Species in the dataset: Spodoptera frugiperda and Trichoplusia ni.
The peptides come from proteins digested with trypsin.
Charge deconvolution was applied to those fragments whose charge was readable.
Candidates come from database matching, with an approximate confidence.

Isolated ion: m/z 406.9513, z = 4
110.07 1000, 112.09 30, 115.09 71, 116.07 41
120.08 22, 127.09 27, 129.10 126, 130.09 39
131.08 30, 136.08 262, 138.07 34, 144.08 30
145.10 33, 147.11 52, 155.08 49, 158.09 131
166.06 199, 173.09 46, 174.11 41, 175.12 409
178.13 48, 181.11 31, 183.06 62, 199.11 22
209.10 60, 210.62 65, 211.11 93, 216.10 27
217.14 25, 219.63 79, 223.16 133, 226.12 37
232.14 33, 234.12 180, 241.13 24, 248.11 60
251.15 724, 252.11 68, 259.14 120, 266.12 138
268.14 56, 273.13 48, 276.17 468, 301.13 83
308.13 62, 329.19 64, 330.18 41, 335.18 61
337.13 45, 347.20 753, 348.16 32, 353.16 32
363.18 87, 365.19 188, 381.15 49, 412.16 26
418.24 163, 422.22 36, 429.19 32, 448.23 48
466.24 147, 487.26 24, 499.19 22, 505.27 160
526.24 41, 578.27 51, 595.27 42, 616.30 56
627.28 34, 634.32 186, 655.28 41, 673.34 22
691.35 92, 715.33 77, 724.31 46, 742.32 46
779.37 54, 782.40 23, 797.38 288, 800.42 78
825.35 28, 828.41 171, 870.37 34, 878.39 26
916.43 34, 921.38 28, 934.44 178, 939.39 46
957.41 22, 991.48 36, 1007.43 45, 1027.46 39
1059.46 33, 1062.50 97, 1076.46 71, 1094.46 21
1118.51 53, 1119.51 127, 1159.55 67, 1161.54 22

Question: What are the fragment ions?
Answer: 110.07: imm. H, 112.09: imm. R-NH3, 127.09: int. PG-CO, 136.08: imm. Y, 145.10: int. AT-CO, 155.08: int. PG, 158.09: y1-NH3, 173.09: int. AT, 174.11: y3 2+, 175.12: y1, 181.11: int. AH-CO, 199.11: int. TP, 209.10: int. AH, 216.10: int. NT, 223.16: a2, 226.12: int. PGA, 251.15: b2, 252.11: int. HN, 259.14: y2-NH3, 266.12: int. GAH, 273.13: int. HY-CO, 276.17: y2, 301.13: int. HY, 329.19: y3-H2O, 330.18: y3-NH3, 347.20: y3, 348.16: b3-NH3, 353.16: int. HNT, 363.18: int. PGAH, 365.19: b3, 418.24: y4, 429.19: int. GAHY, 448.23: b4-H2O, 466.24: b4, 487.26: y5-H2O, 505.27: y5, 526.24: int. PGAHY, 595.27: b11-H2O 2+, 616.30: y6-H2O, 634.32: y6, 655.28: int. PGAHYE, 673.34: b7-H2O, 691.35: b7, 779.37: y7-H2O, 797.38: y7, 800.42: a8, 828.41: b8, 916.43: y8-H2O, 934.44: y8, 991.48: b9, 1062.50: y10, 1159.55: y11

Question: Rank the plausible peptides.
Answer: LHNTPGAHYESAATR (confidence 99%)

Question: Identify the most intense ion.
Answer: Ion imm. H is the peak at m/z 110.07: the immonium ion of histidine.